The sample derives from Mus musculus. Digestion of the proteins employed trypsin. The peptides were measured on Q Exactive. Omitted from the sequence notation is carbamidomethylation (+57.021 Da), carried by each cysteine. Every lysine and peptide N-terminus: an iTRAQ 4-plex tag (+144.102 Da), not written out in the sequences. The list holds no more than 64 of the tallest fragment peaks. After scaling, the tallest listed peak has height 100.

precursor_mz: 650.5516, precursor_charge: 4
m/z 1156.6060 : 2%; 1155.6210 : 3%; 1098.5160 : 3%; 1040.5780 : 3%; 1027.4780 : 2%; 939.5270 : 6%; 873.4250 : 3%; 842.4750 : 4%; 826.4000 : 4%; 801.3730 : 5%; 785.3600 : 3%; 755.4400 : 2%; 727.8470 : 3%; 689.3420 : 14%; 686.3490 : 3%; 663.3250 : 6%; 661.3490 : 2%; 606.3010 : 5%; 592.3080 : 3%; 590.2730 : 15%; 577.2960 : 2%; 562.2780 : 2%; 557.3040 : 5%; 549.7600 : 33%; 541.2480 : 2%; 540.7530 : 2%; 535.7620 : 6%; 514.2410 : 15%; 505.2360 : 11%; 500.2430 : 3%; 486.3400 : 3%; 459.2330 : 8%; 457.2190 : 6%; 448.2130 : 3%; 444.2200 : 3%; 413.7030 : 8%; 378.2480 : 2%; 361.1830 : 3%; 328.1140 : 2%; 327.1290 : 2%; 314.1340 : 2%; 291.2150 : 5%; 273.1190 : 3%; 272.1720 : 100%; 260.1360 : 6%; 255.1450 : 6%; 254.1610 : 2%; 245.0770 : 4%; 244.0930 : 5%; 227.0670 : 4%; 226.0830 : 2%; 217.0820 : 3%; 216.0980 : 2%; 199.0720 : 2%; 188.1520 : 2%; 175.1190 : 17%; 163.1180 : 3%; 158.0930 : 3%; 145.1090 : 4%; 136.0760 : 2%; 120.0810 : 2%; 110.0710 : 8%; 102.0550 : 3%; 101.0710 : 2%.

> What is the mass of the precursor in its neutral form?
Result 2598.177 Da; calc: (m/z − 1.00728) × 4.

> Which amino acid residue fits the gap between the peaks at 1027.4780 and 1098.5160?
A residue mass of 71.0371, that of alanine (A), matches the observed gap of 71.0380.

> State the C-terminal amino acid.
R (arginine).

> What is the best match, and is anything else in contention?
{"DAQMVHSNALNEDTQDELGDPR": "99%"}

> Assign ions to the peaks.
175.1190 = y(1); 272.1720 = y(2); 444.2200 = y(4); 557.3040 = y(5); 686.3490 = y(6); 801.3730 = y(7); 260.1360 = b(1); 459.2330 = b(3); 590.2730 = b(4); 689.3420 = b(5); 826.4000 = b(6); 413.7030 = b(6)^2+; 457.2190 = b(7)^2+; 1027.4780 = b(8); 514.2410 = b(8)^2+; 1098.5160 = b(9); 549.7600 = b(9)^2+; 606.3010 = b(10)^2+; 663.3250 = b(11)^2+; 727.8470 = b(12)^2+; 785.3600 = b(13)^2+; 158.0930 = y(1)-NH3; 254.1610 = y(2)-H2O; 255.1450 = y(2)-NH3; 448.2130 = b(7)-H2O^2+; 505.2360 = b(8)-H2O^2+; 540.7530 = b(9)-H2O^2+; 541.2480 = b(9)-NH3^2+; 562.2780 = a(4); 661.3490 = a(5); 199.0720 = internal DT-H2O; 216.0980 = internal NE-CO; 217.0820 = internal DT; 226.0830 = internal NE-H2O; 227.0670 = internal ED-H2O; 244.0930 = internal NE; 245.0770 = internal ED; 273.1190 = internal SNA; 101.0710 = imm. Q; 102.0550 = imm. E; 110.0710 = imm. H; 145.1090 = tag ion